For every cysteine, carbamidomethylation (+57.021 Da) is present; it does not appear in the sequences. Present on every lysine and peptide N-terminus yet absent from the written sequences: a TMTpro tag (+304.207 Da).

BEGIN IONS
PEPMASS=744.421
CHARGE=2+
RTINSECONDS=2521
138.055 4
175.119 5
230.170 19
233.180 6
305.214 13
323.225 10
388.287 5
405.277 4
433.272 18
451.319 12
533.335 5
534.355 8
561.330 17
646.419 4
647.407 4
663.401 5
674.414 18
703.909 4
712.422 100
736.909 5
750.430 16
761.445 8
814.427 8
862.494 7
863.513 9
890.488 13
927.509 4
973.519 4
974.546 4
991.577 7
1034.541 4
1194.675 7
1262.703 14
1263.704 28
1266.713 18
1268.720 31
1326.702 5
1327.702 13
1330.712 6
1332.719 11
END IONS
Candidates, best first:
1. QQLSEM[Oxidation]K | firm
Calculated monoisotopic mass: 1486.8311 Da; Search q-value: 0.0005; Species: Homo sapiens; Measured neutral mass: 1486.827 Da; Order taken from the database: none
Explained peaks: {"prec-CH4SO²⁺": 712.422, "b3": 674.414, "b1": 433.272, "b2": 561.330, "y4-CH4SO": 750.430, "b5": 890.488, "cleaved tag": 305.214, "y1": 451.319, "y5-CH4SO": 863.513, "y2-CH4SO": 534.355, "b4": 761.445, "y4": 814.427, "a5": 862.494, "y6-CH4SO": 991.577, "y3-CH4SO": 663.401, "a2": 533.335, "a1": 405.277, "a3": 646.419, "y5": 927.509, "b6-CH4SO": 973.519}

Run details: Species sampled: Homo sapiens. Digest: trypsin. Note that the data were acquired on Orbitrap Exploris 480 with HCD fragmentation.